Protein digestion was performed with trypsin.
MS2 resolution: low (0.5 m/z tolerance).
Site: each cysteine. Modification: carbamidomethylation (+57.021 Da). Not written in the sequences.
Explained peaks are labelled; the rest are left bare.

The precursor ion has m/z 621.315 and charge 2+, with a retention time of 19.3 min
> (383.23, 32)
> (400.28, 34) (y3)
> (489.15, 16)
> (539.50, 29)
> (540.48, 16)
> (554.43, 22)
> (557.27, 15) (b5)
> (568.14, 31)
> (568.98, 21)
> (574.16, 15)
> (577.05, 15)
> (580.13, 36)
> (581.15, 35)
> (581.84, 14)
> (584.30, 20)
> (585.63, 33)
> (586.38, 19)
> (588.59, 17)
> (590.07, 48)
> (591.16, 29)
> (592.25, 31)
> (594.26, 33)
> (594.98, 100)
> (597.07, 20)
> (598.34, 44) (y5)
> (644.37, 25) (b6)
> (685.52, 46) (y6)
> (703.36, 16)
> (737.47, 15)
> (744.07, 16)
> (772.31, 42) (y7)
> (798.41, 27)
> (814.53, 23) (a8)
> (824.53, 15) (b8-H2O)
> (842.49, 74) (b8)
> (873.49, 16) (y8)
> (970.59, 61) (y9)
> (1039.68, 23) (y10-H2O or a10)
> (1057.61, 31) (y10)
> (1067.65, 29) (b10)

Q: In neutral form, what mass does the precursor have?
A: Neutral mass: 1240.615 Da; formula: (m/z − 1.00728) × 2.

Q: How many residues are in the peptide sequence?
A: 11 residues in total.

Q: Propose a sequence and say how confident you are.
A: (fo)-RSPTSSPTPQR
Reliability: 90%

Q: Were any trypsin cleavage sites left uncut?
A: 1 left uncut: after R1.

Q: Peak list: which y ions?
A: y3, y5, y6, y7, y8, y9 and y10.

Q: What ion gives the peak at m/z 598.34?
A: The identity of the m/z 598.34 peak is y5: the last 5 residues (PTPQR), charge 1+.